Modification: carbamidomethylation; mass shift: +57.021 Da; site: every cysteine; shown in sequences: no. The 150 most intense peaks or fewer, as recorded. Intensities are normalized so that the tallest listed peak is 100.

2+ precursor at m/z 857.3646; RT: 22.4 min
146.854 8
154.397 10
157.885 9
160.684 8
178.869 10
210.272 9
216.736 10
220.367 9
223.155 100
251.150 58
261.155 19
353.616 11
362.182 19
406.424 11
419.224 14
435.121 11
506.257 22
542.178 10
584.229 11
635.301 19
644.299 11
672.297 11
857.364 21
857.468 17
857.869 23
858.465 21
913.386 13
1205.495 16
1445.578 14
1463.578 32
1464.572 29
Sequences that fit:
1. HIEEYEYDESGTGGK (confident, 99%)
Modifications: none | Molecular formula: C73H104N18O30 | Theoretical neutral mass: 1712.7166 Da | Error: -1.1 ppm | Share of listed intensity explained: 72% | Bond coverage: 8 of 14 | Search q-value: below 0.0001 | Order taken from the database: H1-I2, Y7-D8, G11-T12, G13-K15
Fragment matches:
223.155: a2+
251.150: b2+
1463.578: y13+
1464.572: y13+ 13C
857.869: parent++ 13C
506.257: y6+
857.364: parent++
635.301: y7+
261.155: y3+
362.182: b3-H2O+
1205.495: y11+
419.224: y5+
1445.578: y13-H2O+
913.386: y9+
672.297: b5+
644.299: a5+

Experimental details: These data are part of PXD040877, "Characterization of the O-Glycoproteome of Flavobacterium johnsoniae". The sample is from Flavobacterium johnsoniae UW101. Enzyme used for proteolysis: trypsin. Acquired on Orbitrap Fusion Lumos.